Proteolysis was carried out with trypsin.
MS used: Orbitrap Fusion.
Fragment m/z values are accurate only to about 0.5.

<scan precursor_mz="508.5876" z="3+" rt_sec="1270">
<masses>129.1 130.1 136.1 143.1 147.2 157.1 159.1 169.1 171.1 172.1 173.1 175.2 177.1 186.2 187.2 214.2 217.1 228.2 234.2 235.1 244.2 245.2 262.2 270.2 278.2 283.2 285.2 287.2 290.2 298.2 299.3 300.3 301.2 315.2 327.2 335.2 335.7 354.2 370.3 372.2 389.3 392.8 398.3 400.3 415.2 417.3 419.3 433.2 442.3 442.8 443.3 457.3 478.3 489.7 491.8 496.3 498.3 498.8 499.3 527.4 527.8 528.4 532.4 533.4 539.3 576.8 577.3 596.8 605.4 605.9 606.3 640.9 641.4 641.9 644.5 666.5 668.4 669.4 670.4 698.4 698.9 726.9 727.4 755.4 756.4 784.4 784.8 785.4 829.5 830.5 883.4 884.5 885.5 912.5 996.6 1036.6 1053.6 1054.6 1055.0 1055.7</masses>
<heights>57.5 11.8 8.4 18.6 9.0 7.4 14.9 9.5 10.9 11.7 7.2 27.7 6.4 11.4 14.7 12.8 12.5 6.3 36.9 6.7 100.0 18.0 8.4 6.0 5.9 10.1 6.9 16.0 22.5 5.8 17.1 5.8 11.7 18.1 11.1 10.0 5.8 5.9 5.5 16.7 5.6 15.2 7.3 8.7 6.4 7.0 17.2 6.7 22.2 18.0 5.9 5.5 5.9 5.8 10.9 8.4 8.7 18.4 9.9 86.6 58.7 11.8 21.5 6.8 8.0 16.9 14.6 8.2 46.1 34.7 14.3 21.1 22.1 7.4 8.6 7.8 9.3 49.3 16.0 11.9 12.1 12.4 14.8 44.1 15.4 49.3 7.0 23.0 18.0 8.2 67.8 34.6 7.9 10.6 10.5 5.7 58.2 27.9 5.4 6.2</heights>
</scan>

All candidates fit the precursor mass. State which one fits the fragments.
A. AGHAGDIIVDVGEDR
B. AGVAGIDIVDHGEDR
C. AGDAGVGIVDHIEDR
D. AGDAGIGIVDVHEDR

C, sequence AGDAGVGIVDHIEDR. Matches (b and y ions) = 8 for A, 10 for B, 26 for C and 14 for D.

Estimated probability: 0.99
Annotated peaks:
175.2	y1
290.2	y2
419.3	y3
532.4	y4
669.4	y5
335.2	y5++
784.4	y6
392.8	y6++
883.4	y7
442.3	y7++
996.6	y8
498.8	y8++
1053.6	y9
527.4	y9++
576.8	y10++
605.4	y11++
640.9	y12++
698.4	y13++
726.9	y14++
129.1	b2
244.2	b3
315.2	b4
372.2	b5
641.4	b8
157.1	y1-H2O
1036.6	y9-NH3
354.2	b5-H2O
666.5	b14-H2O++
287.2	a4
533.4	y4 isotope
670.4	y5 isotope
884.5	y7 isotope
1054.6	y9 isotope